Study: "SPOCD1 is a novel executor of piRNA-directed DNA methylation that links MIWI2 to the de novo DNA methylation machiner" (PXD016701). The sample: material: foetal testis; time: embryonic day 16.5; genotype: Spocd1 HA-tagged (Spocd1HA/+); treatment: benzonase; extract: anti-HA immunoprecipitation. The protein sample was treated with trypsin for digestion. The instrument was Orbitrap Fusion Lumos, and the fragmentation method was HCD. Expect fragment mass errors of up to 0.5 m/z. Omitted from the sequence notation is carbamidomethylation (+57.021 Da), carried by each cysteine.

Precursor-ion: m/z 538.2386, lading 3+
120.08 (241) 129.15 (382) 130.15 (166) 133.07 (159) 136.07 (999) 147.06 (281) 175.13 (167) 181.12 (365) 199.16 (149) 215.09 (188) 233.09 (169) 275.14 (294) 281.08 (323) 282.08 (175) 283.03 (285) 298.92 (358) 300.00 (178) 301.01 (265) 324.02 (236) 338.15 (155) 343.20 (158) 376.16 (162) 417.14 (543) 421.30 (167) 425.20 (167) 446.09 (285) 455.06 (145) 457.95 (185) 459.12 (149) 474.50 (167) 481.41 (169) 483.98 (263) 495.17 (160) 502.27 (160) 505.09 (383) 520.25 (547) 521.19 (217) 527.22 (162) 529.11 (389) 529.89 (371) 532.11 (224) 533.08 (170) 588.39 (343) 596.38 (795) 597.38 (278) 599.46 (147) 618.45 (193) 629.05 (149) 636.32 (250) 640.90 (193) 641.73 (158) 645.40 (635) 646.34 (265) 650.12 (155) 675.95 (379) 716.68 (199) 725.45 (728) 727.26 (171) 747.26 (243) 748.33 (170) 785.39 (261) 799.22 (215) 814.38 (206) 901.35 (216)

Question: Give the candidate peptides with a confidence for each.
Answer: YCNCNSSMPRPVK
How sure: 99%
Could also be: nothing close

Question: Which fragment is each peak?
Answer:
136.07	imm(Y)
596.38	y5
725.45	y12²⁺
645.40	y11²⁺
129.15	y1-H2O
298.92	y5²⁺
588.39	y10²⁺
147.06	y1
597.38	y5 M+1
324.02	b2
901.35	y8
799.22	b6
814.38	y7
727.26	y6
481.41	y4-H2O
343.20	y3